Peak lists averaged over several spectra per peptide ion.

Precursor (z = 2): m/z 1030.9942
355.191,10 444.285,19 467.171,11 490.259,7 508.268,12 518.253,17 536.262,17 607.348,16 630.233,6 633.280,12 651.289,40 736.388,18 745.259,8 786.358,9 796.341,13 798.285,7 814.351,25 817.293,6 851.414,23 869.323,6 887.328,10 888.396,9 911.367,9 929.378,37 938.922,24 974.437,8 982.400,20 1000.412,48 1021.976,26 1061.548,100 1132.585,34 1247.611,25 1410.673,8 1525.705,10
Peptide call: IATSYDYDAPIDEYGLVR - high, 99%
Calculated monoisotopic mass: 2059.9739 Da | Intensity explained: 92% | Cleavages seen: 12 of 17 | Residues the ladder does not order: S4-Y5, P10-I11, G15-R18
Peak identities: y(4)+ at 444.285, y(5)+ at 607.348, y(6)+ at 736.388, y(7)+ at 851.414, y(9)+ at 1061.548, y(10)+ at 1132.585, y(11)+ at 1247.611, y(12)+ at 1410.673, y(13)+ at 1525.705, y(15)++ at 888.396, y(16)++ at 938.922, y(17)++ at 974.437, b(5)+ at 536.262, b(6)+ at 651.289, b(7)+ at 814.351, b(8)+ at 929.378, b(9)+ at 1000.412, b(4)-H2O+ at 355.191, b(5)-H2O+ at 518.253, b(6)-H2O+ at 633.280, b(7)-H2O+ at 796.341, b(8)-H2O+ at 911.367, b(9)-H2O+ at 982.400, a(5)+ at 508.268, a(7)+ at 786.358, p-H2O++ at 1021.976, internal TSYD at 467.171

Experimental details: Species of origin: Zea mays. Fragmentation was done with CID.